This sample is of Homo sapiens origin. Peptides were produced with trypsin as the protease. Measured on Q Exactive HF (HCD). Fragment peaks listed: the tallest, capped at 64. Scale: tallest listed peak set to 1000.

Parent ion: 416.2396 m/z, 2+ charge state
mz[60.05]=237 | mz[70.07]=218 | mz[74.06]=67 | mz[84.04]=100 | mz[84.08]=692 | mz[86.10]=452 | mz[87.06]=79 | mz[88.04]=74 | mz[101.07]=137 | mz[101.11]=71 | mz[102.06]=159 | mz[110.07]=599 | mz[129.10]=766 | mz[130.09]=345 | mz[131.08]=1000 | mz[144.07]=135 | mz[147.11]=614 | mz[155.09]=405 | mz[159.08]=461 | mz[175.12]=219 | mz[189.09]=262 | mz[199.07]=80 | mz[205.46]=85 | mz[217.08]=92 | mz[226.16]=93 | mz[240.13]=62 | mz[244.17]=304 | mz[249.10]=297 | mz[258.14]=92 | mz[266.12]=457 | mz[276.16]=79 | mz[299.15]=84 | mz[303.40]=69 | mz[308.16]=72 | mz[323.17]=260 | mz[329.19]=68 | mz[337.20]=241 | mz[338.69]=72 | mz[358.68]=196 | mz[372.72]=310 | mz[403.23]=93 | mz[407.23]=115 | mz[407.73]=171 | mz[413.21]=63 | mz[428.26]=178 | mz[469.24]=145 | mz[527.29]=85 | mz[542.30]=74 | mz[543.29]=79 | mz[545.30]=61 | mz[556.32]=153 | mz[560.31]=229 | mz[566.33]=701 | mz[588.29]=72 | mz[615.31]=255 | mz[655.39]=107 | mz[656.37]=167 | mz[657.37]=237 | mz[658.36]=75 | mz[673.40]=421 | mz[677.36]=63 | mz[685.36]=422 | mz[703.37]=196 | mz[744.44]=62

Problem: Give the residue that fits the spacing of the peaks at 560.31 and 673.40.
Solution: That is a gap of 113.09, so it matches leucine or isoleucine (L/I) (residue mass 113.08).

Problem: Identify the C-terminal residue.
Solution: K, that is, lysine.

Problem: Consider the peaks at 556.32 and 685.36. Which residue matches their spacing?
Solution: Between the peaks lies a gap of 129.04, matching glutamate (E), for which the residue mass is 129.04.

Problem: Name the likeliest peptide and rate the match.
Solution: SALRQEK (99%)

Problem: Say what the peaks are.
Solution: 131.08 = a2+, 129.10 = y1-H2O+, 84.08 = K-NH3 immonium, 147.11 = y1+, 159.08 = b2+, 86.10 = L/I immonium, 685.36 = b6+, 673.40 = y5+, 130.09 = y1-NH3+, 372.72 = y6++, 244.17 = a3+, 337.20 = y5++, 657.37 = a6+, 60.05 = a1+, 560.31 = y4+, 428.26 = b4+, 656.37 = y5-NH3+, 102.06 = E immonium, 556.32 = b5+, 101.07 = Q immonium, 407.23 = precursor-H2O++, 655.39 = y5-H2O+, 84.04 = E-H2O immonium, 258.14 = y2-H2O+, 527.29 = LRQE internal, 543.29 = y4-NH3+, 276.16 = y2+, 542.30 = y4-H2O+, 101.11 = K immonium, 744.44 = y6+